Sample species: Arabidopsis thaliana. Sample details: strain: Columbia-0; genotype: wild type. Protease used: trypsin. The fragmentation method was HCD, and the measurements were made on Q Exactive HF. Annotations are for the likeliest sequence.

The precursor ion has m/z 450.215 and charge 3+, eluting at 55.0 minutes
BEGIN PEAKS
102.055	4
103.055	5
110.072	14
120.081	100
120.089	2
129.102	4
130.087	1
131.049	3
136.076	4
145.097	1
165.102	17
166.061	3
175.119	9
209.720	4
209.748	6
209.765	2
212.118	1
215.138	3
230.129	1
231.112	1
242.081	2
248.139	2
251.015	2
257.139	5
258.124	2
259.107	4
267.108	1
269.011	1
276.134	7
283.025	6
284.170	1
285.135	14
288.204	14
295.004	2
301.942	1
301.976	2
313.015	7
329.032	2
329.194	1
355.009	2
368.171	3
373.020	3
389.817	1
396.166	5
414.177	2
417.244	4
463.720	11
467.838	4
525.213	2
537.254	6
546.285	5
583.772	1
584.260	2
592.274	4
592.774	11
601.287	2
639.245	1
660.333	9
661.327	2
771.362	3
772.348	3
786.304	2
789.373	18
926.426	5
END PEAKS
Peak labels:
120.081 imm F
789.373 y6
110.072 imm H
288.204 y2
285.135 int(FH)
592.774 y9-NH3^2+
463.720 y7^2+
660.333 y5
175.119 y1
276.134 b2
537.254 y8^2+
926.426 y7
396.166 int(FHE-H2O)
257.139 int(FH-CO)
546.285 y4
259.107 b2-NH3
417.244 y3
102.055 imm E
592.274 y9-H2O^2+
772.348 y6-NH3
771.362 y6-H2O
248.139 a2
258.124 b2-H2O
601.287 y9^2+
414.177 int(FHE)
267.108 int(HE)
Proposed sequence: FQFHENEELR, 0.99
Explained intensity: 71%
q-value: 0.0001
Order taken from the database: none